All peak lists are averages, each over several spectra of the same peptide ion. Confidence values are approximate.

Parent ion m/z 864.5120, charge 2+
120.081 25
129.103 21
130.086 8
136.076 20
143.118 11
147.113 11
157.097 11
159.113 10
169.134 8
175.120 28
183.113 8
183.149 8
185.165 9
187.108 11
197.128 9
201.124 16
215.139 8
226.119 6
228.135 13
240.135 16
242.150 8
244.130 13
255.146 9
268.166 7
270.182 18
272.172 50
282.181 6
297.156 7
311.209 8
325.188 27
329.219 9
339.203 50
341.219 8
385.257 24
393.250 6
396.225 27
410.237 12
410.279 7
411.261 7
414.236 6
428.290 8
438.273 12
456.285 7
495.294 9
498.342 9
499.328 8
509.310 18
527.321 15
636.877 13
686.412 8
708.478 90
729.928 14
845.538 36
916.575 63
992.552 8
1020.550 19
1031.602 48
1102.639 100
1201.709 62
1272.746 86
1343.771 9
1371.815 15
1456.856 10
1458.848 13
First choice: VGLSVAVADAHPLLIPR - secure, 99%
Modifications: none; Molecular formula: C79H134N22O21; Monoisotopic mass: 1727.0094 Da; Intensity explained: 76%; Backbone bonds with an ion: 14 of 16; Order taken from the database: V1-G2, P12-L13
Identified fragments:
| m/z | ion |
|---|---|
| 129.103 | a2 |
| 157.097 | b2 |
| 159.113 | internal-SV-28 |
| 175.120 | y1 |
| 183.113 | internal-LS-18 |
| 187.108 | internal-SV |
| 201.124 | internal-LS |
| 242.150 | internal-AVA |
| 255.146 | y2-17 |
| 270.182 | b3 |
| 272.172 | y2 |
| 339.203 | b4-18 |
| 341.219 | internal-VAVA |
| 385.257 | y3 |
| 428.290 | a5 |
| 438.273 | b5-18 |
| 456.285 | b5 |
| 498.342 | y4 |
| 499.328 | a6 |
| 509.310 | b6-18 |
| 527.321 | b6 |
| 636.877 | y12^2 |
| 686.412 | y13^2 |
| 708.478 | y6 |
| 729.928 | y14^2 |
| 845.538 | y7 |
| 916.575 | y8 |
| 992.552 | a11 |
| 1020.550 | b11 |
| 1031.602 | y9 |
| 1102.639 | y10 |
| 1201.709 | y11 |
| 1272.746 | y12 |
| 1343.771 | b14 |
| 1371.815 | y13 |
| 1456.856 | b15 |
| 1458.848 | y14 |

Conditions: Sample species: Escherichia coli. The fragmentation method was HCD.